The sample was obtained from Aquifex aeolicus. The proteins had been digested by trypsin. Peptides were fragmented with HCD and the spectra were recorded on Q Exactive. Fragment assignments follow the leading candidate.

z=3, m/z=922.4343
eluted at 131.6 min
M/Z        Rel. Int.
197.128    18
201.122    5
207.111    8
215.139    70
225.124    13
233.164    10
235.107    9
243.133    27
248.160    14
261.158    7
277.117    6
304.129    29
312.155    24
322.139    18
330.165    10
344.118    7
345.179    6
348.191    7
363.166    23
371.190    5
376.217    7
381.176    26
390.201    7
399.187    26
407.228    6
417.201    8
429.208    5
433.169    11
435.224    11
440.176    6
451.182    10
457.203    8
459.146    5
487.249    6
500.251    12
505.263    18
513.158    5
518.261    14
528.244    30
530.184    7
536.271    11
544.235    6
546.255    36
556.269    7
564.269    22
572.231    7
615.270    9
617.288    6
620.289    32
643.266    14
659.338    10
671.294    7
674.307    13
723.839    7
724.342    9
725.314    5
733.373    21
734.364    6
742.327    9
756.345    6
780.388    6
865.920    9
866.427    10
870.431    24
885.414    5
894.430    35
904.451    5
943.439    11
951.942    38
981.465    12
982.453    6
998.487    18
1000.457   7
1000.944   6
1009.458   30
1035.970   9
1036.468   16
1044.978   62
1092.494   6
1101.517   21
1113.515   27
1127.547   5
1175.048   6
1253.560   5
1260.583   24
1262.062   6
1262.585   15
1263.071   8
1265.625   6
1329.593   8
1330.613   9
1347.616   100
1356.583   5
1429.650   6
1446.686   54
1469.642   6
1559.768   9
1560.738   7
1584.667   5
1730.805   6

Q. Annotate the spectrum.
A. y2+ 248.16; y3+ 376.22; y4+ 505.26; y5+ 620.29; y6+ 733.37; y7+ 870.43; y8+ 998.49; y9+ 1113.52; y10+ 1260.58; y11+ 1347.62; y11++ 674.31; y12+ 1446.69; y12++ 723.84; y13+ 1559.77; y13++ 780.39; y15++ 865.92; y16++ 894.43; y17++ 951.94; y18++ 1009.46; y19++ 1044.98; y20++ 1101.52; y21++ 1175.05; b2+ 243.13; b3+ 330.17; b4+ 417.20; b5+ 564.27; y4-H2O+ 487.25; y8-NH3+ 981.47; y11-H2O+ 1329.59; y12-NH3+ 1429.65; y17-NH3++ 943.44; y18-H2O++ 1000.46; y18-NH3++ 1000.94; y19-H2O++ 1035.97; y19-NH3++ 1036.47; y23-NH3++ 1253.56; b2-H2O+ 225.12; b3-H2O+ 312.16; b4-H2O+ 399.19; b5-H2O+ 546.26; b6-H2O+ 659.34; a2+ 215.14; a5+ 536.27; IS internal 201.12; SF-CO internal 207.11; FI-CO internal 233.16; SF internal 235.11; FI internal 261.16; SSF-H2O internal 304.13; SSF internal 322.14; N[+0.9840]GGN internal 344.12; SFI internal 348.19; ISSF internal 435.22; y12++ iso1 724.34; y15++ iso1 866.43

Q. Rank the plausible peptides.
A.
1) EISSFIADN[+0.9840]GGNIVSFDQHIDEQTK (firm)

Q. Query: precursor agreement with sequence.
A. The computed m/z is 922.4349; the error is therefore -0.6 ppm.